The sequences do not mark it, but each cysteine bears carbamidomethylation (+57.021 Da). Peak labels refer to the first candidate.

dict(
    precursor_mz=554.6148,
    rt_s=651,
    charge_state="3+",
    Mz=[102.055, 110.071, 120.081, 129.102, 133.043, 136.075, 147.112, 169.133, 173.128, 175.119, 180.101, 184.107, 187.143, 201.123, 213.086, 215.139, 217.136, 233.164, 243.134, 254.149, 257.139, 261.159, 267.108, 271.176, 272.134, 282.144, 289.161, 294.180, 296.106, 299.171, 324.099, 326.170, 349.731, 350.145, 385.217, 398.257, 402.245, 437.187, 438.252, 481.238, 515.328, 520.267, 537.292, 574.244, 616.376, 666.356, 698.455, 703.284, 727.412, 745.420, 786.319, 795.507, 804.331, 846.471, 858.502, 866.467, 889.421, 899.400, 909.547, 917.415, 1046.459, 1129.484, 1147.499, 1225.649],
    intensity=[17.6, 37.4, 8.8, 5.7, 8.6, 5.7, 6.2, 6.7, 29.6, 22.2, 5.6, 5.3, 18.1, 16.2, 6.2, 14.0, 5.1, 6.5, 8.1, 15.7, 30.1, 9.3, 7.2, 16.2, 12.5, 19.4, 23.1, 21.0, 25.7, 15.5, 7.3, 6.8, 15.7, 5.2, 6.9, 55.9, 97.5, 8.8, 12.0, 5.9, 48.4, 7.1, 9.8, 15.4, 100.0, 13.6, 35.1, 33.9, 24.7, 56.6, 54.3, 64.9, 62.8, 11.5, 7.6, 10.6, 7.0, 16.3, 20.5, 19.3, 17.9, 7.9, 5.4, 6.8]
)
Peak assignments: 175.119 [y(1) +R] | 289.161 [y(2) +N] | 402.245 [y(3) +I] | 515.328 [y(4) +I] | 616.376 [y(5) +T] | 745.420 [y(6) +E] | 858.502 [y(7) +L] | 1225.649 [y(10) +HET] | 324.099 [b(2) +CY] | 437.187 [b(3) +L] | 574.244 [b(4) +H] | 703.284 [b(5) +E] | 804.331 [b(6) +T] | 917.415 [b(7) +L] | 1046.459 [b(8) +E] | 1147.499 [b(9) +T] | 272.134 [y(2)-NH3] | 385.217 [y(3)-NH3] | 727.412 [y(6)-H2O] | 786.319 [b(6)-H2O] | 899.400 [b(7)-H2O] | 133.043 [a(1)] | 296.106 [a(2)] | 889.421 [a(7)] | 187.143 [internal TL-CO] | 215.139 [internal TL] | 243.134 [internal LE] | 267.108 [internal HE] | 481.238 [internal LHET] | 102.055 [immonium E] | 110.071 [immonium H] | 136.075 [immonium Y]
Match: CYLHETLETIINR
Conf.: confident
Modified residues: only the fixed ones
Intensity explained: 61%
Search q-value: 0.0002
Precursor neutral mass: 1660.823 Da

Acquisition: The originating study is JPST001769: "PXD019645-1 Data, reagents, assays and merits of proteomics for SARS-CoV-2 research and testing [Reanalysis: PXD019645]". Protease: trypsin. Acquired on Orbitrap Fusion Lumos.